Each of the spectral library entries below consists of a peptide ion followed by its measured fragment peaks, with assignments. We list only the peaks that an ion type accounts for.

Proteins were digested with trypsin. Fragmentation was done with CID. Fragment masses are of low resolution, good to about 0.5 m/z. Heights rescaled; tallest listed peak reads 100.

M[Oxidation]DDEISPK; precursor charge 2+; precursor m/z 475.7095
-----
[803.4,15] (y7)
[708.2,4] (b6 iso1)
[707.1,18] (b6)
[688.3,34] (y6)
[621.2,4] (b5 iso1)
[620.2,32] (b5)
[574.3,3] (y5 iso1)
[573.4,16] (y5)
[508.3,3] (b4 iso1)
[507.3,22] (b4)
[466.7,64] (precursor-H2O++)
[378.2,12] (b3)
[360.1,6] (b3-H2O)
[331.2,100] (y3)
[263.0,14] (b2)
[244.1,40] (y2)
[226.2,8] (y2-H2O)
-----
Match probability: 99%

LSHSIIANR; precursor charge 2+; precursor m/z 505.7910
-----
[810.5,4] (y7)
[722.4,2] (b7)
[674.4,10] (y6 iso1)
[673.4,36] (y6)
[651.4,5] (b6)
[587.4,4] (y5 iso1)
[586.3,19] (y5)
[538.3,9] (b5)
[496.9,100] (precursor-H2O++)
[474.3,5] (y4 iso1)
[473.2,35] (y4)
[449.3,20] (y8++)
[425.2,5] (b4)
[405.8,82] (y7++)
[396.8,37] (y7-H2O++)
[360.2,10] (y3)
[338.2,8] (b3)
[320.1,7] (b3-H2O)
[289.2,2] (y2)
[175.1,3] (y1)
-----
Match probability: 99%